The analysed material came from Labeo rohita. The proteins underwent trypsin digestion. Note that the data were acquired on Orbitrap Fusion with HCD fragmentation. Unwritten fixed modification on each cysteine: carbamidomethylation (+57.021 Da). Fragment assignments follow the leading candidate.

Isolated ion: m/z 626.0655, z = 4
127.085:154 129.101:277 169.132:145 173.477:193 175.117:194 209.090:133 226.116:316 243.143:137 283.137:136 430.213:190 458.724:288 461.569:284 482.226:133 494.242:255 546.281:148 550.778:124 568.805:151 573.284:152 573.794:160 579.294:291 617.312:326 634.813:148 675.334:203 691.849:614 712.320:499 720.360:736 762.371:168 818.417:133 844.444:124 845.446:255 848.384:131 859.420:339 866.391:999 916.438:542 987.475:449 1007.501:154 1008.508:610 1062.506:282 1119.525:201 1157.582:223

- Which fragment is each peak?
  175.117 is y1 +R | 675.334 is y6 | 762.371 is y7 +S | 859.420 is y8 +P | 430.213 is y8(2+) | 916.438 is y9 +G | 458.724 is y9(2+) | 987.475 is y10 +A | 494.242 is y10(2+) | 550.778 is y11(2+) +L | 1157.582 is y12 +G | 579.294 is y12(2+) | 691.849 is y14(2+) +PQ | 461.569 is y14(3+) | 720.360 is y15(2+) +G | 818.417 is y17(2+) +PV | 712.320 is b8 | 866.391 is b10 +PG | 482.226 is b11(2+) +P | 1062.506 is b12 +V | 1119.525 is b13 +G | 634.813 is y13-NH3(2+) | 283.137 is b7-H2O(2+) | 848.384 is b10-H2O | 226.116 is PQ internal

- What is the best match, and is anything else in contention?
  GDAGPKGEPGPVGPQGLAGPSGEEGKR
ID confidence: confident
Other possibilities: none